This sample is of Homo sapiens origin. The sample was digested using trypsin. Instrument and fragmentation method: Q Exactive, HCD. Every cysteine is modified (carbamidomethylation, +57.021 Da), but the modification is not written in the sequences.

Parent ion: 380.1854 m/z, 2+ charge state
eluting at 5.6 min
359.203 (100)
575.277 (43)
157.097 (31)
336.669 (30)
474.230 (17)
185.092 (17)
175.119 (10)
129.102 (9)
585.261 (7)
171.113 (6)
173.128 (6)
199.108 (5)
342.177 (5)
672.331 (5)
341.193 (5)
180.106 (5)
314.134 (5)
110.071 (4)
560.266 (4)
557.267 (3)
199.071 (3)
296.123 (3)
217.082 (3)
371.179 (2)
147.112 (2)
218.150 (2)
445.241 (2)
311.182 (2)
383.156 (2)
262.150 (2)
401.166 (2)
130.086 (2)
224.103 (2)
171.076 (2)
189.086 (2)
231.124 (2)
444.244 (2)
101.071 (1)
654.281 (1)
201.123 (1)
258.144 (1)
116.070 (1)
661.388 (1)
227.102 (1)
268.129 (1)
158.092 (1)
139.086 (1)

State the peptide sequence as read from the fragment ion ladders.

The neutral mass is 758.356 Da for the 2+ precursor at m/z 380.1854.

y series (read from the C-terminus; start 19.018, water plus a proton):
y1 175.119: +156.101 = R
y2 262.150: +87.031 = S
y3 359.203: +97.053 = P
y4 474.230: +115.027 = D
y5 575.277: +101.047 = T
y6 672.331: +97.054 = P
From the final y ion to the full peptide (MH+): 87.03 = S

b ladder as read from the N-terminus, with a proton (1.007) as the base:
b2 185.092: +184.085 = a gap, perhaps P + S
b4 401.166: +216.074 = a gap, perhaps D + T, or E + S
From the end of the b ladder to the whole peptide (MH+, less water): 340.19 = a gap that this step does not resolve

The spectrum matches SPTDPSR, whose calculated mass is 758.356 Da.

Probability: 0.99
Peak identities: a2 157.097, y1-NH3 158.092, PT-CO internal 171.113, y1 175.119, b2 185.092, TD-CO internal 189.086, TD-H2O internal 199.071, PT internal 199.108, TD internal 217.082, a3 258.144, y2 262.150, b3-H2O 268.129, PTD-H2O internal 296.123, PTD internal 314.134, y6^2 336.669, y3-H2O 341.193, y3-NH3 342.177, y3 359.203, parent-H2O^2 371.179, b4-H2O 383.156, b4 401.166, y4 474.230, y5-H2O 557.267, y5 575.277, y6 672.331